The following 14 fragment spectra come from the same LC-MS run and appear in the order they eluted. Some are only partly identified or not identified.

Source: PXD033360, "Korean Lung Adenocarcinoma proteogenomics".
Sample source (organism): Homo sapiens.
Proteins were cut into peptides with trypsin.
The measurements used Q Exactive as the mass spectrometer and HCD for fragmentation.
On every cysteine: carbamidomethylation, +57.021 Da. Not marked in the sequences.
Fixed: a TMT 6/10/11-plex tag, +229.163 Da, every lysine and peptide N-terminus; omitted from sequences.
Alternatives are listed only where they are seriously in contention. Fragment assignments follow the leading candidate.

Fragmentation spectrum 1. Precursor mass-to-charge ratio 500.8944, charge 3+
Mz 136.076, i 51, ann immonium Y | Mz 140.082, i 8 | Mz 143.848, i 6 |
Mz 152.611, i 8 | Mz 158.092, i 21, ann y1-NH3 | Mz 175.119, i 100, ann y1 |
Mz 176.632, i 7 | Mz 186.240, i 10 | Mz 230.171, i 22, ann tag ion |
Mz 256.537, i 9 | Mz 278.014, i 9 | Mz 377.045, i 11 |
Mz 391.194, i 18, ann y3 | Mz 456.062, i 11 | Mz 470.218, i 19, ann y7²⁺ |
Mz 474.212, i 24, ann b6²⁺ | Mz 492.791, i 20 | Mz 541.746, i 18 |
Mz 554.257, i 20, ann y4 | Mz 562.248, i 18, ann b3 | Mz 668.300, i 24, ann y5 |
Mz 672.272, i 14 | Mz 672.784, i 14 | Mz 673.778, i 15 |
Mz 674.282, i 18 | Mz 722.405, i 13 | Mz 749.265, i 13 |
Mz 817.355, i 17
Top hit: GCDRDNYSER, 85%; something unlisted, 15%
Modifications: only the fixed ones
Precursor error: -0.8 ppm
Backbone bonds with an ion: 5 of 9
Protein's organism: Homo sapiens
Stretches of unproven order: G1-D3, R4-D5, S8-E9

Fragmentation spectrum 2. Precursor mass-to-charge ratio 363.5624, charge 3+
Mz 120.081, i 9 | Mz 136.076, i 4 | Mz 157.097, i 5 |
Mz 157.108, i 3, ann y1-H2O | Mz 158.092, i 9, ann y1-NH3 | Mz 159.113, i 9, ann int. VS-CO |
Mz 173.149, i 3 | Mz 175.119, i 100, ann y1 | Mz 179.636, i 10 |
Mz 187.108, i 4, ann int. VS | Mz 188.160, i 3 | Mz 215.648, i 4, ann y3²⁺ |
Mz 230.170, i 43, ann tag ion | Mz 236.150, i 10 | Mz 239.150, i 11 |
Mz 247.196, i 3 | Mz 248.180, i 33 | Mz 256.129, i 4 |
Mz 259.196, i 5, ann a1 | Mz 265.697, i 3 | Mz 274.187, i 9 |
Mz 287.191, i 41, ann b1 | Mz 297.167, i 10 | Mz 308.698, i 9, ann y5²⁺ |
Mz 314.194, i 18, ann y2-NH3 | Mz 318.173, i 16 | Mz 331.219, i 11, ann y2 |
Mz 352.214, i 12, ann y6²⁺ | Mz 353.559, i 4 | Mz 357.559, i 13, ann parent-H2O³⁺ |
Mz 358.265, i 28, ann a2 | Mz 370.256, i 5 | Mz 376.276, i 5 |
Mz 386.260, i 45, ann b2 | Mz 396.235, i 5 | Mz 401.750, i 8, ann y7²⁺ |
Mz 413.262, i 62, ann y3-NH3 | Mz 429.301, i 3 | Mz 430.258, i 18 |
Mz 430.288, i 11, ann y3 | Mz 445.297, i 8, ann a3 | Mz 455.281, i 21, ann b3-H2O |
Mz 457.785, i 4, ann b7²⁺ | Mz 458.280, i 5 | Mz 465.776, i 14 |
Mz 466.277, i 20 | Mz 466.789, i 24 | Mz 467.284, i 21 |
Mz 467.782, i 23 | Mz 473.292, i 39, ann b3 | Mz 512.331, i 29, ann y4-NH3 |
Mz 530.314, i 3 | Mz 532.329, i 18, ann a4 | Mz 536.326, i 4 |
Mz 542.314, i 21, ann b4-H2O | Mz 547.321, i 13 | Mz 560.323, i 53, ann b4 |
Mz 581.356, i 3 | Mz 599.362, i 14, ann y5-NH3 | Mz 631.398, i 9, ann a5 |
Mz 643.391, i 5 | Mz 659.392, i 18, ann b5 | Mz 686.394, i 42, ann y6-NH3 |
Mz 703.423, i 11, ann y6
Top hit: GVSSVVRR, 99%
Modifications: only the fixed ones
Precursor error: -1.0 ppm
Backbone bonds with an ion: 7 of 7
Stretches of unproven order: none

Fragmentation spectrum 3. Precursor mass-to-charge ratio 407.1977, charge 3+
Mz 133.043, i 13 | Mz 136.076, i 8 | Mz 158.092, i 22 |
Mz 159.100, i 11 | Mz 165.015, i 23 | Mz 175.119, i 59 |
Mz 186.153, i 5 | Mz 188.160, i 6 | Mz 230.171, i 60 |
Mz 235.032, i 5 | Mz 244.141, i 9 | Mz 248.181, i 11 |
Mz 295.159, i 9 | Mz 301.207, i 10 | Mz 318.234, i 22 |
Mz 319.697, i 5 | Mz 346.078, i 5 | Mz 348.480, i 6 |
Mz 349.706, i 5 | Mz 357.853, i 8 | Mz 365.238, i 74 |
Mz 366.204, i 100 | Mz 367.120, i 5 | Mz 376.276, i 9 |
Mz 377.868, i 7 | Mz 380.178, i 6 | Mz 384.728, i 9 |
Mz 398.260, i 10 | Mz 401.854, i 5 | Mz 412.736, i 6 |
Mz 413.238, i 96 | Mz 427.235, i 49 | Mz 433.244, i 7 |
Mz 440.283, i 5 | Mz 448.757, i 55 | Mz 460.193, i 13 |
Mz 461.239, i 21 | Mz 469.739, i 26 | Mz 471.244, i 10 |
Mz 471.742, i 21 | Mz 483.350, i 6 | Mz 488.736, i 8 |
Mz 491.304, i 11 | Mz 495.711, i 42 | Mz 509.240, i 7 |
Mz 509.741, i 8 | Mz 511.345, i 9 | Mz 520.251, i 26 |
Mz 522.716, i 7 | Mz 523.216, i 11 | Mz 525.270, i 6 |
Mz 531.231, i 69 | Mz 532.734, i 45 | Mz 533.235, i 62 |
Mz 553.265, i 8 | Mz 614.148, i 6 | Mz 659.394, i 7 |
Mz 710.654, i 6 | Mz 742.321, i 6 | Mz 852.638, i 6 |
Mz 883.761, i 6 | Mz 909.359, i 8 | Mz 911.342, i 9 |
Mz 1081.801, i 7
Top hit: no confident match

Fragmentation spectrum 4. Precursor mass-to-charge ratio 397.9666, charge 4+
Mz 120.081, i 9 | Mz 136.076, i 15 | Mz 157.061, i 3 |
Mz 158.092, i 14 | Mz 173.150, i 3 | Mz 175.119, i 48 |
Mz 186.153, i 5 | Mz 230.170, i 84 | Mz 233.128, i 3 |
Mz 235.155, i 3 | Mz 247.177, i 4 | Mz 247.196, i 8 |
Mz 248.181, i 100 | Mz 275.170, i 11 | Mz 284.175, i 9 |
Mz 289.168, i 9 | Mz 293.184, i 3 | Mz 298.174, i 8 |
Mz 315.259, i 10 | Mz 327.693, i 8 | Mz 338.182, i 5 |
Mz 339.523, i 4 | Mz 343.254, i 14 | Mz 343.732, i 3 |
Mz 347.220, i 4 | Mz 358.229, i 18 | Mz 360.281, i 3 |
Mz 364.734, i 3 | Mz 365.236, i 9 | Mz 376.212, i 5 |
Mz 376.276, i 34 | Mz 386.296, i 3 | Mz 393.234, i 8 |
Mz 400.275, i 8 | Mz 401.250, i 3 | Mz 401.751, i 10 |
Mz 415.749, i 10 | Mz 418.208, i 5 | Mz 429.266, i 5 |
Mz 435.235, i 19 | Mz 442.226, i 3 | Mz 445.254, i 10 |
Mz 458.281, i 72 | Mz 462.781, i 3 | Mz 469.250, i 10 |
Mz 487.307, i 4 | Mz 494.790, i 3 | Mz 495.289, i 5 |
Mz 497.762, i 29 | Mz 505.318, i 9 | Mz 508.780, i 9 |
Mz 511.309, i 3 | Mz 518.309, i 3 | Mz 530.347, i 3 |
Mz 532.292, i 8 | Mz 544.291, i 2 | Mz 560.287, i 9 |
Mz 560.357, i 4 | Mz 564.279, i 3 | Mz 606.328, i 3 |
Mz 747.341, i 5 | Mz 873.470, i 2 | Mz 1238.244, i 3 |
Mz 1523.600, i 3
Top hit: none found

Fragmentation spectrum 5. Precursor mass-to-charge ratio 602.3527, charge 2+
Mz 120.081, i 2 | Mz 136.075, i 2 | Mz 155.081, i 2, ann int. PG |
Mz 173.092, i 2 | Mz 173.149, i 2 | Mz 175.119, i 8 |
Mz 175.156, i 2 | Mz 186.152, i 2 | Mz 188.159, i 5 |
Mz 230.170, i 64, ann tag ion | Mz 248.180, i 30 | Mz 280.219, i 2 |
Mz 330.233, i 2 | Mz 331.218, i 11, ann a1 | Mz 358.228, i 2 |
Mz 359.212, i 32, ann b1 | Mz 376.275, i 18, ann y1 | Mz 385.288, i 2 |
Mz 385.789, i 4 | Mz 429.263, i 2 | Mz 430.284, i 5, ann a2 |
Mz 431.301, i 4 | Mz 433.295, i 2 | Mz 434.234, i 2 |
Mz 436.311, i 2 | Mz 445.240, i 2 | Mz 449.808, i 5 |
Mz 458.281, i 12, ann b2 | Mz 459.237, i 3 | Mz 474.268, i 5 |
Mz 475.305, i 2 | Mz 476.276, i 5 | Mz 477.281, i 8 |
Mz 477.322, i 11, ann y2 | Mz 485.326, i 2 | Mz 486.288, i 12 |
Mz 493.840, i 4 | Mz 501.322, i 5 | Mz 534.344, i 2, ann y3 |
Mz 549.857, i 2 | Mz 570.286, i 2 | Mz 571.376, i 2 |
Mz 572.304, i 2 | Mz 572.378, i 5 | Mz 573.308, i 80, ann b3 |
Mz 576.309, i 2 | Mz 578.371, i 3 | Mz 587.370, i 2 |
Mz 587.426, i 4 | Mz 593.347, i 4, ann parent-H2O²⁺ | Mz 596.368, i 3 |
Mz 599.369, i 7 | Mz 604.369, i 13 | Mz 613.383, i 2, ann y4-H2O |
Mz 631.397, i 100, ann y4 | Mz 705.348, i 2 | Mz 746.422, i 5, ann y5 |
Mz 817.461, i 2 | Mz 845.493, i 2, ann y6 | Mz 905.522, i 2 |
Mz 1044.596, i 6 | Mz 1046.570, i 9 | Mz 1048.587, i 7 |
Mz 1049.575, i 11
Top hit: EVDPGTK, 99%
Modifications: only the fixed ones
Precursor error: -0.3 ppm
Backbone bonds with an ion: 6 of 6
Protein's organism: Homo sapiens
Stretches of unproven order: none

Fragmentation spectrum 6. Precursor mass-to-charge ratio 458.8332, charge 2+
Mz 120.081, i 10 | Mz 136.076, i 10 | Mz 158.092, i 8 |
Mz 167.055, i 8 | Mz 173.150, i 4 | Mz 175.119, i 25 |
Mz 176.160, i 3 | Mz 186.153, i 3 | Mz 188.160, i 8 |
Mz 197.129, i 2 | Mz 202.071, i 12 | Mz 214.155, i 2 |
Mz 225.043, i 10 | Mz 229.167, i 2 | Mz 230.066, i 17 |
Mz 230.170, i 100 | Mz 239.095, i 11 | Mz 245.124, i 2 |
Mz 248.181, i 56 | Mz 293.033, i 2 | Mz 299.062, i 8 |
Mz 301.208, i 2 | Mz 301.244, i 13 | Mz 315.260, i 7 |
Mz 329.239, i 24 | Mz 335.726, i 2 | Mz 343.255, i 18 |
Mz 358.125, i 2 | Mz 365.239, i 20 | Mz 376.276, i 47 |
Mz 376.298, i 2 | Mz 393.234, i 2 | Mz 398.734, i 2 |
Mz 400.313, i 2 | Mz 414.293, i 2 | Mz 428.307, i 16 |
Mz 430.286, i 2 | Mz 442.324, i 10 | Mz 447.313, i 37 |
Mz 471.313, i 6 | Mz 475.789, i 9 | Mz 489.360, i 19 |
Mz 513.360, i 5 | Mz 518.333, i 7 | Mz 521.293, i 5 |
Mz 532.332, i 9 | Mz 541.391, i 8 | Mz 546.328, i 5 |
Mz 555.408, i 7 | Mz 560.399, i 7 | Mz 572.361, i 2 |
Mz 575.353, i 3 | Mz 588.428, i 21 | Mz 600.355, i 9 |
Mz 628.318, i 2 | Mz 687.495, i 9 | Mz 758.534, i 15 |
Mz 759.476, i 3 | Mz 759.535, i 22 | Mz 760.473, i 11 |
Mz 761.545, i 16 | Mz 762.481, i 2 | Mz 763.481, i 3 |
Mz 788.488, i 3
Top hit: not identified

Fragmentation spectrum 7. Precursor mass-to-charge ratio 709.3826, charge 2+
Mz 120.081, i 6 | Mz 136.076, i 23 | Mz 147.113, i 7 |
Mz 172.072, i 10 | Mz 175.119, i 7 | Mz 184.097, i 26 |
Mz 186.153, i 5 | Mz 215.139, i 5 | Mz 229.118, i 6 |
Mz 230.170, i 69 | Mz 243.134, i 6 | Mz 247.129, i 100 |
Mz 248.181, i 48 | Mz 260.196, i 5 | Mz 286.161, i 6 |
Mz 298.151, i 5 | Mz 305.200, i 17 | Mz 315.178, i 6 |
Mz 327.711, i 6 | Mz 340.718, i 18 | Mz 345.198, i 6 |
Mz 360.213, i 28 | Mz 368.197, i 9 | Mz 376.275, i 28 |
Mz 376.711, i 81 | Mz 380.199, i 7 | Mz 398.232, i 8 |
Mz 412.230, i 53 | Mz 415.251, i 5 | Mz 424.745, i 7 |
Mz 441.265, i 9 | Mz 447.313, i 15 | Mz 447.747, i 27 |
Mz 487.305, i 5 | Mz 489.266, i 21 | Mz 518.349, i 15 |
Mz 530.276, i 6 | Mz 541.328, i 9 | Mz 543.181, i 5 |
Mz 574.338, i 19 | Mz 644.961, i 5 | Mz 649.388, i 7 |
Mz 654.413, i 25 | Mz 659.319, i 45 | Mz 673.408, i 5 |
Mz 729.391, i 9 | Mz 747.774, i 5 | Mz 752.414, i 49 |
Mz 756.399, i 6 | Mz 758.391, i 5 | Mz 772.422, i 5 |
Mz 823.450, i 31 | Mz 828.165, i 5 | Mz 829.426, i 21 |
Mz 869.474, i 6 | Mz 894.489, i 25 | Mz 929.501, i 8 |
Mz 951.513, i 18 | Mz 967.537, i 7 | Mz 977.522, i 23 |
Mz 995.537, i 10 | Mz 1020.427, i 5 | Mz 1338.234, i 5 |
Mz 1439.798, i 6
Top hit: unassigned

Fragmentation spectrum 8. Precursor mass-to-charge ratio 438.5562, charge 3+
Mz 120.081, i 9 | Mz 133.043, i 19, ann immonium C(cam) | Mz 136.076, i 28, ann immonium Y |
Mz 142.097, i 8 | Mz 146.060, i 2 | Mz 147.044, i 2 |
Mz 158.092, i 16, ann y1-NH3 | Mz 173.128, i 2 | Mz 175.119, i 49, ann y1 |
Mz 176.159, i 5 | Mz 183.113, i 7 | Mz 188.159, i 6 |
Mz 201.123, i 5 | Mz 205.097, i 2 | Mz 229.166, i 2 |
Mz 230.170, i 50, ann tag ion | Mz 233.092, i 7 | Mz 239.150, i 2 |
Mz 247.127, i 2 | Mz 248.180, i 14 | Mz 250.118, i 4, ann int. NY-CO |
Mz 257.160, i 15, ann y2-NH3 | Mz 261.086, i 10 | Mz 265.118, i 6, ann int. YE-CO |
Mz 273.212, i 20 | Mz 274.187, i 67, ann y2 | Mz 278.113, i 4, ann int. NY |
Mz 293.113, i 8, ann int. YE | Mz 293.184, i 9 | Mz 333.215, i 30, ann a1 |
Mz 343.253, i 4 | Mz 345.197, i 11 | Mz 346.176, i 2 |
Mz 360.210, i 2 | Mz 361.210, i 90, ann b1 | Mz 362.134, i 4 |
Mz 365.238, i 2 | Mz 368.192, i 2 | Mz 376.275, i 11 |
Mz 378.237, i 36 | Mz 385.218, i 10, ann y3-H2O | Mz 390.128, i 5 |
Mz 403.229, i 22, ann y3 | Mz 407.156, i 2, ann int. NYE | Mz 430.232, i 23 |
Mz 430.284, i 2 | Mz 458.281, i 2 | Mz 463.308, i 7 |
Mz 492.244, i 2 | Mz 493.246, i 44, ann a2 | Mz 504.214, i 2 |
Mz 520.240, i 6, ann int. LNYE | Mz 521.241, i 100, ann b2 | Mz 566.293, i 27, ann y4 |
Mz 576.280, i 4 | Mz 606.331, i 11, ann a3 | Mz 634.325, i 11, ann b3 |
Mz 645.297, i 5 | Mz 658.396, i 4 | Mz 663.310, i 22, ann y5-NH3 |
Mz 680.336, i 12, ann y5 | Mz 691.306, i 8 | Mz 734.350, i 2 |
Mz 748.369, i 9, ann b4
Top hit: MCLNYEVR, 99%
Modifications: only the fixed ones
Precursor error: -0.2 ppm
Backbone bonds with an ion: 7 of 7
Protein's organism: Homo sapiens
Stretches of unproven order: none

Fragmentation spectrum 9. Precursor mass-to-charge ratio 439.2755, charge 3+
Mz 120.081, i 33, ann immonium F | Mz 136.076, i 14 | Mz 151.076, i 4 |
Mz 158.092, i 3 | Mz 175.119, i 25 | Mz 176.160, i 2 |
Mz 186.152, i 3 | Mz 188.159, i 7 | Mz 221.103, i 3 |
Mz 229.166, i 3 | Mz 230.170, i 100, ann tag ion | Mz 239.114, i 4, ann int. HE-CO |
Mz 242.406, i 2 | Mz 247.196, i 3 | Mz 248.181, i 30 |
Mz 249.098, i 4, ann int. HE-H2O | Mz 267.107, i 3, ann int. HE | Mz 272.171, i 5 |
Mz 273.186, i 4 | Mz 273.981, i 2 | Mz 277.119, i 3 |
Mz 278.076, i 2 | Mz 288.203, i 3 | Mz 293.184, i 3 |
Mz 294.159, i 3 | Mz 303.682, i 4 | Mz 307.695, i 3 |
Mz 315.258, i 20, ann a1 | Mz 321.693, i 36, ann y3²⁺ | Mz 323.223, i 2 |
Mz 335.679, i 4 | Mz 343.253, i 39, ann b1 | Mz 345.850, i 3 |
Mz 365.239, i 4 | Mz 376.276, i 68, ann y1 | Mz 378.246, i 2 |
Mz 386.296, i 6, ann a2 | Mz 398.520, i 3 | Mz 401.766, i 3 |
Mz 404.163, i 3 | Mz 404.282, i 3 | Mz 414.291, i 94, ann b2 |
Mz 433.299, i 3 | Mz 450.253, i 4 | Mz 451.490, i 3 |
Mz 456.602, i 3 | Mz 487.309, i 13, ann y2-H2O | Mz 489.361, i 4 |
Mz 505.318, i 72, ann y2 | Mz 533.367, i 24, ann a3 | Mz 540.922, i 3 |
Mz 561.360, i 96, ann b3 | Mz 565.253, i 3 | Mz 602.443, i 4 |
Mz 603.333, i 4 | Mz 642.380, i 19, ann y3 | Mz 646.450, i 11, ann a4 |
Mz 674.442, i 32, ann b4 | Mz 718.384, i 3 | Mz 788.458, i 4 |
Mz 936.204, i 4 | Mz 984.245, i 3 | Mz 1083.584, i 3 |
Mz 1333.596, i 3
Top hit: LAFLHEK, 85%; something unlisted, 15%
Modifications: only the fixed ones
Precursor error: -1.4 ppm
Backbone bonds with an ion: 6 of 6
Protein's organism: Homo sapiens
Stretches of unproven order: none

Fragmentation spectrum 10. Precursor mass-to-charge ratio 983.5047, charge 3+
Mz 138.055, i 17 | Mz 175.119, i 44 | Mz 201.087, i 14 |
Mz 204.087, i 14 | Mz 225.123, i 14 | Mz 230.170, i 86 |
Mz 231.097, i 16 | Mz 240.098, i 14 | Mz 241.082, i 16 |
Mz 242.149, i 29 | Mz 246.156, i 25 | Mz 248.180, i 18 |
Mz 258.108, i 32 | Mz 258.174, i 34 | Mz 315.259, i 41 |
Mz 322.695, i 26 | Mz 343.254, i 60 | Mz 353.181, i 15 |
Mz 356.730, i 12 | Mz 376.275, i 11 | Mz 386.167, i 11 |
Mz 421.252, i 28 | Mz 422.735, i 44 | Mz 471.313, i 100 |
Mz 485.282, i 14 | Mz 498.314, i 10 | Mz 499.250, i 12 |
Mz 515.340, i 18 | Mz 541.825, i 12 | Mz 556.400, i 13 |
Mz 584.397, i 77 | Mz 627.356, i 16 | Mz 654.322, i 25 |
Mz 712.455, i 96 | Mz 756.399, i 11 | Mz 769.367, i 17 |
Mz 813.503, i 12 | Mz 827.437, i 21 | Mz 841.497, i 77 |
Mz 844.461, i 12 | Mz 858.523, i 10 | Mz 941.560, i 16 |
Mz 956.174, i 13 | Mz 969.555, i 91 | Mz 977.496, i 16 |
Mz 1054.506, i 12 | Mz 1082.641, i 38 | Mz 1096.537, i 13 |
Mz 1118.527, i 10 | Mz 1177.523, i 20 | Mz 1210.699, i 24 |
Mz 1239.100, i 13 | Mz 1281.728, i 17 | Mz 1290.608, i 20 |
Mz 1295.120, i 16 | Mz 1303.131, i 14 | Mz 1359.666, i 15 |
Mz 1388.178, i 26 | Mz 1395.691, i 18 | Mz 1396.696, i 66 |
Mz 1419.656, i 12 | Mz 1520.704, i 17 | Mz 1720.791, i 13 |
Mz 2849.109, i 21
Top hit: none found

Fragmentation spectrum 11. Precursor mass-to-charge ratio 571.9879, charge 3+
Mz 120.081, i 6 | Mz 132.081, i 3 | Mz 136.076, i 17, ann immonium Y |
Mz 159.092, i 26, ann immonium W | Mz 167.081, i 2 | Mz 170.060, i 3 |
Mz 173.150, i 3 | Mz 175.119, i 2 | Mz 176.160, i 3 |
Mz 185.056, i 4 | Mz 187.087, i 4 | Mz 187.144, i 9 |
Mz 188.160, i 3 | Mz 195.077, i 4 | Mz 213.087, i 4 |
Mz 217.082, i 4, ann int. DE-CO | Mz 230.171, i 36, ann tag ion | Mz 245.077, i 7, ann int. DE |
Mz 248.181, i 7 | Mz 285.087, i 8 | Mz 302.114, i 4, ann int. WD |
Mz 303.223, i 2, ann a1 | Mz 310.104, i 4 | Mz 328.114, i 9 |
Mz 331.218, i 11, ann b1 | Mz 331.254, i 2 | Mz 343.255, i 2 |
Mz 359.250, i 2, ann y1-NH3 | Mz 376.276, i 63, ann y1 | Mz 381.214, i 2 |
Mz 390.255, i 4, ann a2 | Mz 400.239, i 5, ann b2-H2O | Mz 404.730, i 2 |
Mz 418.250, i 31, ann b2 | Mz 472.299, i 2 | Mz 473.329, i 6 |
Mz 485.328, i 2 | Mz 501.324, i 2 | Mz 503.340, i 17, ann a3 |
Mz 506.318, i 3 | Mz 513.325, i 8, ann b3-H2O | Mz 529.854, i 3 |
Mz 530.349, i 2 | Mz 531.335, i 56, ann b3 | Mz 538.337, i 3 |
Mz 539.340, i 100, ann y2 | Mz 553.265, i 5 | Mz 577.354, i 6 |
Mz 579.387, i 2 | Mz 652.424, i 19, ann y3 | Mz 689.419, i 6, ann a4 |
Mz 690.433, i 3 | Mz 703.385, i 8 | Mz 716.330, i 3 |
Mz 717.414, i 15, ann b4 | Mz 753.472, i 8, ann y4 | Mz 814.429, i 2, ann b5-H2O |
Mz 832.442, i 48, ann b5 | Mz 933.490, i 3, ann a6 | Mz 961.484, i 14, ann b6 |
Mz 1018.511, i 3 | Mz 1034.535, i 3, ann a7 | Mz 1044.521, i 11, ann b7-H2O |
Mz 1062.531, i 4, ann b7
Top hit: TSIWDETLYK, 99%
Modifications: only the fixed ones
Precursor error: +1.6 ppm
Backbone bonds with an ion: 9 of 9
Stretches of unproven order: none

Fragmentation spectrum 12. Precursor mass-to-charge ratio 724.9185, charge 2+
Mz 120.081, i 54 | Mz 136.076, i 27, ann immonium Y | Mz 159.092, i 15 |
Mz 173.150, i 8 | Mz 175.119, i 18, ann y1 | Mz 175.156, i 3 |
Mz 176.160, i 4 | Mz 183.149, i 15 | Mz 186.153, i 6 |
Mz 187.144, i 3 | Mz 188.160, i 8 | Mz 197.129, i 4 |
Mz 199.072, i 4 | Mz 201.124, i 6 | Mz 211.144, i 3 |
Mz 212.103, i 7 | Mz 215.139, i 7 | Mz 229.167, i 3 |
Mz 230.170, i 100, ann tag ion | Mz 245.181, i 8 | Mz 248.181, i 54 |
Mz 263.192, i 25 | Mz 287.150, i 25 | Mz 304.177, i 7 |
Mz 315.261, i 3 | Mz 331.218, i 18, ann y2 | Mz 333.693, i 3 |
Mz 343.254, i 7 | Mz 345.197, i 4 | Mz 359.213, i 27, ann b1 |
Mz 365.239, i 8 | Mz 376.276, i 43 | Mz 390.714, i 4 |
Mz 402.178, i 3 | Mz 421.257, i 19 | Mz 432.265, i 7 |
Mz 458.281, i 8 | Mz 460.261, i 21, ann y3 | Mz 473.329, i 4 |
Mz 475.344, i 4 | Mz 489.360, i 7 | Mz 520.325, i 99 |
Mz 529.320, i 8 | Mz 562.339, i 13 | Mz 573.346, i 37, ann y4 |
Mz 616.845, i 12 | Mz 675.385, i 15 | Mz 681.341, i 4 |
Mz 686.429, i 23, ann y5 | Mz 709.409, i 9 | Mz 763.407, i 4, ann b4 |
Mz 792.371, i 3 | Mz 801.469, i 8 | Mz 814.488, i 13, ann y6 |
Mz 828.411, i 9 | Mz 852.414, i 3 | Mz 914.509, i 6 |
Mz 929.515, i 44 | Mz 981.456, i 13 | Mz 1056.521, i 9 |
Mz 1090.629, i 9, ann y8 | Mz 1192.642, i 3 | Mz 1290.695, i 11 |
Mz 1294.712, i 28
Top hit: EYIQILERR, 50%; something unlisted, 50%

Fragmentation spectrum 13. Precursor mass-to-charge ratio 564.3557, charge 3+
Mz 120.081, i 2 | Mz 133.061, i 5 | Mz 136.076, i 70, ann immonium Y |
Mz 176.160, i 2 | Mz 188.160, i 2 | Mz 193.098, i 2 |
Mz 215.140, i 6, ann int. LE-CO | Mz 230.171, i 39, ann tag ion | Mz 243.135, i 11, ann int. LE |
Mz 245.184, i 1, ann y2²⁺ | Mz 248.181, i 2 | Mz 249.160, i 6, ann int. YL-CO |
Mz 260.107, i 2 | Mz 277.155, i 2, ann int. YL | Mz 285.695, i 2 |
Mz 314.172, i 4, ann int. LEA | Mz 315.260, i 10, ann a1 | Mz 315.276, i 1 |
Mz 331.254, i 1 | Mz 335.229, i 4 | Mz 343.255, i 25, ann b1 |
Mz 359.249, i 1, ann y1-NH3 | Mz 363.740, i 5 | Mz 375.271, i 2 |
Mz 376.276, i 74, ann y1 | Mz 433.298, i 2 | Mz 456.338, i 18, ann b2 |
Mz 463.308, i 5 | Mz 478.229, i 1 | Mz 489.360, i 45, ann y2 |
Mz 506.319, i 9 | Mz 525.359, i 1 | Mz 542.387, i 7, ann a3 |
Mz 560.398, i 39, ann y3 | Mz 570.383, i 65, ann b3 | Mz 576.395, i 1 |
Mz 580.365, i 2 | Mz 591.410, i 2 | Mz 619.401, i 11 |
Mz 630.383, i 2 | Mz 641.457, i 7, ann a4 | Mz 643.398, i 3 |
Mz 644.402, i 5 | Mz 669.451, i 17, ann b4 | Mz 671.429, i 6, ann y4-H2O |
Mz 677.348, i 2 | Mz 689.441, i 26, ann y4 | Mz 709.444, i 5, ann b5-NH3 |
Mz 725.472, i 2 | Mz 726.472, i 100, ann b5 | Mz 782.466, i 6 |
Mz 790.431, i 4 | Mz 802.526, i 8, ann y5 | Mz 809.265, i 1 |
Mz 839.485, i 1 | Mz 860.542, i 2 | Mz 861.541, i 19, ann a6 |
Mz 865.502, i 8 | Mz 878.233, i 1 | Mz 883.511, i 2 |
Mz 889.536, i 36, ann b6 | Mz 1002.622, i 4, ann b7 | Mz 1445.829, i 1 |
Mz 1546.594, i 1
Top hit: LLNVGYLEALK, 99%
Modifications: only the fixed ones
Precursor error: +1.1 ppm
Backbone bonds with an ion: 10 of 10
Protein's organism: Homo sapiens
Stretches of unproven order: none

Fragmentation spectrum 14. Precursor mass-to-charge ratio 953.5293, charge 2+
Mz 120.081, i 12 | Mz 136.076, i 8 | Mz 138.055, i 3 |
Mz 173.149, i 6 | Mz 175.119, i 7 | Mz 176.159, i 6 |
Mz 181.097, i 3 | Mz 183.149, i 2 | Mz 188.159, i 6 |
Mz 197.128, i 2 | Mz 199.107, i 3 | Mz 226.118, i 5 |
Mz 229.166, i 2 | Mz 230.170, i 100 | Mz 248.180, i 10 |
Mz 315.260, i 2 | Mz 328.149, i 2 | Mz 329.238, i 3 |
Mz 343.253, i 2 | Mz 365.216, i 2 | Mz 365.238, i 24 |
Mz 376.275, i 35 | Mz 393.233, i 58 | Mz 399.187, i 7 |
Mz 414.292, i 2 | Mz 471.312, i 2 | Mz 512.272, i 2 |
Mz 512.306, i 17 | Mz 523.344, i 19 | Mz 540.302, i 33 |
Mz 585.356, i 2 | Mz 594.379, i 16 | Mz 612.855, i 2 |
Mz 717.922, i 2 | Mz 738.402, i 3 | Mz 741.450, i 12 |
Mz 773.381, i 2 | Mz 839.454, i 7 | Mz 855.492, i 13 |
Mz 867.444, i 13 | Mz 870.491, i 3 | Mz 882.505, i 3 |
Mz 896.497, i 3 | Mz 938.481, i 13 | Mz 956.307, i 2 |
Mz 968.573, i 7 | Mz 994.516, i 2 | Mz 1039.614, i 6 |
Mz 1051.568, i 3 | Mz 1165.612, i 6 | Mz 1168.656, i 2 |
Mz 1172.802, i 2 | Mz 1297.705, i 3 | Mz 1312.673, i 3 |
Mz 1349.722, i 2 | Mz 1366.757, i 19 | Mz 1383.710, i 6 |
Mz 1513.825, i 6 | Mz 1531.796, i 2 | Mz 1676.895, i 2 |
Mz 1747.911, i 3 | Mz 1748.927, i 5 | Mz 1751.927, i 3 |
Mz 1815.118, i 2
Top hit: no reliable match